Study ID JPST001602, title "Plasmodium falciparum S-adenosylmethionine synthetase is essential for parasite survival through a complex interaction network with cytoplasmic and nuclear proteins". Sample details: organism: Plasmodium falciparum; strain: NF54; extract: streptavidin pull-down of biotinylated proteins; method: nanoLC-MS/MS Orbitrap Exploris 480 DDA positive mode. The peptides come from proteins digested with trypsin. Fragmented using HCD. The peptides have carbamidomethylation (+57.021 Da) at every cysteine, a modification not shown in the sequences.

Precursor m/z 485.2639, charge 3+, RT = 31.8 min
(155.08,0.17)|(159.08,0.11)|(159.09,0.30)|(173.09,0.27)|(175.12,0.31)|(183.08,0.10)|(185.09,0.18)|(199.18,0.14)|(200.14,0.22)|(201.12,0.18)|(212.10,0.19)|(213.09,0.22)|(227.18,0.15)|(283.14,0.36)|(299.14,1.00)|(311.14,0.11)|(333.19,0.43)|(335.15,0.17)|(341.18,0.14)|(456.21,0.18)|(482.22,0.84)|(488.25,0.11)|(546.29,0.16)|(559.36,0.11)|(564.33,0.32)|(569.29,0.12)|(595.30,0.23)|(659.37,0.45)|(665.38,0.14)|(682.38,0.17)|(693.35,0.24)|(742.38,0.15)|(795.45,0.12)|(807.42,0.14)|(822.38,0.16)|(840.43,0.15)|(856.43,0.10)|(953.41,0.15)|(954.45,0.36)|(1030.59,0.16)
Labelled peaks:
a2: 299.14
y2: 333.19
y9^2: 564.33
imm W: 159.09
int(PDKD): 456.21
int(PDKDIL): 682.38
y8: 1030.59
int(PDK): 341.18
y4: 559.36
Candidate peptides: {"YYPDKDILIWK": "90%"}
Chemical formula: C72H104N14O18
Theoretical neutral mass: 1452.7653 Da
Precursor mass error: +3.1 ppm
Share of listed intensity explained: 30%
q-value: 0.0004
Observed mass: 1452.770 Da
Stretches of unproven order: D4-I7, W10-K11